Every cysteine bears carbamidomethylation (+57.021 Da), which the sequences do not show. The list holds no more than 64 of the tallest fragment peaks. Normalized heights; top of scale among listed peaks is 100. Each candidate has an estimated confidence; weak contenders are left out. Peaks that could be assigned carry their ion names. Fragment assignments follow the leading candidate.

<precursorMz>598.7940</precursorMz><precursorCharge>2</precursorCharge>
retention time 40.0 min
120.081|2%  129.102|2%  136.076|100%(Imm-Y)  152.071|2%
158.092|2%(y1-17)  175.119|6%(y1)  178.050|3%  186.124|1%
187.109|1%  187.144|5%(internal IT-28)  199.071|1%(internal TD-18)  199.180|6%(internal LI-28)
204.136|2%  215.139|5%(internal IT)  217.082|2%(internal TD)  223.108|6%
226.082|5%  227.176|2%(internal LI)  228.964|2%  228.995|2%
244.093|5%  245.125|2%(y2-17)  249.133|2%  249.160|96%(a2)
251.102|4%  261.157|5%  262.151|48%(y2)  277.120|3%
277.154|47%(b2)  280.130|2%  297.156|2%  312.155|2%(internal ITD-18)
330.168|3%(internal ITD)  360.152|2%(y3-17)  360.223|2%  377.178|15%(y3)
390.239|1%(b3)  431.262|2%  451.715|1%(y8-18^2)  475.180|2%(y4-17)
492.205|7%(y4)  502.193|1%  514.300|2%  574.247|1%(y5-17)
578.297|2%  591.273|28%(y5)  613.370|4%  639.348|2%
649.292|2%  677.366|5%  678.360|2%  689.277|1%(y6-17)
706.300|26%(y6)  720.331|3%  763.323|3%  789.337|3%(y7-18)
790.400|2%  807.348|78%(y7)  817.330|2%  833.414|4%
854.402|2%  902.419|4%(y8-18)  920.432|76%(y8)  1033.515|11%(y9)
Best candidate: YLITDVDDSR (confidence 99%)
Modifications: none
Elemental formula: C51H81N13O20
Calculated monoisotopic mass: 1195.5721 Da
Bond coverage: 9 of 9
Neutral mass: 1195.573 Da

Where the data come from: Recorded for this sample: organism: Metallosphaera javensis; material: whole cells; treatment: none (host monoculture). The enzyme used for digestion was trypsin. Data were collected with HCD fragmentation on Orbitrap Exploris 480.